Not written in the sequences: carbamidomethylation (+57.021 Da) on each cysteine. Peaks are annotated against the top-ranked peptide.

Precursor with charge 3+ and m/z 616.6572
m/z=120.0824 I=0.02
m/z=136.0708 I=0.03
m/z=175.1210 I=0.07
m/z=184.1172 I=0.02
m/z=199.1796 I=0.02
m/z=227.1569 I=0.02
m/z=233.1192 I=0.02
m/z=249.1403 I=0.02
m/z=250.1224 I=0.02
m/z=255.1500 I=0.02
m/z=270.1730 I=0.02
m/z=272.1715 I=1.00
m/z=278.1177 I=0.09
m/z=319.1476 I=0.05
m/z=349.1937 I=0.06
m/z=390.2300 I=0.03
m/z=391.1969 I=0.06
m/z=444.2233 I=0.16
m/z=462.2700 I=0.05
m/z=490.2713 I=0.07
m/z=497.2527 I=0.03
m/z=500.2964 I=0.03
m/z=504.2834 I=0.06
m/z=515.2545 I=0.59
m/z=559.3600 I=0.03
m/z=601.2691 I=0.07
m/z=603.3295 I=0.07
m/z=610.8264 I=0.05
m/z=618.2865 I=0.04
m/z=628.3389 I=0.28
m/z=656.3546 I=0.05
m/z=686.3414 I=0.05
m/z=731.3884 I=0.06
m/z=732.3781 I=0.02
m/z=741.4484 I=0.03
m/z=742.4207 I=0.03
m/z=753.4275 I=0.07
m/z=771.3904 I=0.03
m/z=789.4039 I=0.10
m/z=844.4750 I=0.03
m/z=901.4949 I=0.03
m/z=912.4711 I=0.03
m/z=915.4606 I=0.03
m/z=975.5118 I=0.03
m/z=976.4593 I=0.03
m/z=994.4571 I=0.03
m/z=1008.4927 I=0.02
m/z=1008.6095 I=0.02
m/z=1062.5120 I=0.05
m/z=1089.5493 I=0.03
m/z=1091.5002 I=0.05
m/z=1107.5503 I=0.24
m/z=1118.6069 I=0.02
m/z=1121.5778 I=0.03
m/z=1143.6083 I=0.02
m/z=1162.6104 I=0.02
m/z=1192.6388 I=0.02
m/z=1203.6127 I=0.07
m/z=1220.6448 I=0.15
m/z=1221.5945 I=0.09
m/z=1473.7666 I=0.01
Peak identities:
120.0824: immonium F
175.1210: y1
255.1500: y2-NH3
272.1715: y2
278.1177: internal GGY
391.1969: internal GGYI
444.2233: y4
462.2700: a5
490.2713: b5
497.2527: y5-H2O
515.2545: y5
603.3295: b6
628.3389: y6
741.4484: y7
771.3904: b8-H2O
789.4039: b8
912.4711: y9
975.5118: b10-H2O
1089.5493: b11-H2O
1107.5503: b11
1192.6388: a12
1203.6127: b12-NH3
1220.6448: b12
Top hit: VGGYILGEFGNLIAGDPR - very strong
Mods: none
Mass error: -4.3 ppm
Intensity explained: 70%
Backbone bonds with an ion: 10 of 17
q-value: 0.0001
Neutral mass: 1846.950 Da
Residues whose order the peaks leave open: V1-I5, G7-E8, G10-N11, G15-D16

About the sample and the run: The protease here was trypsin.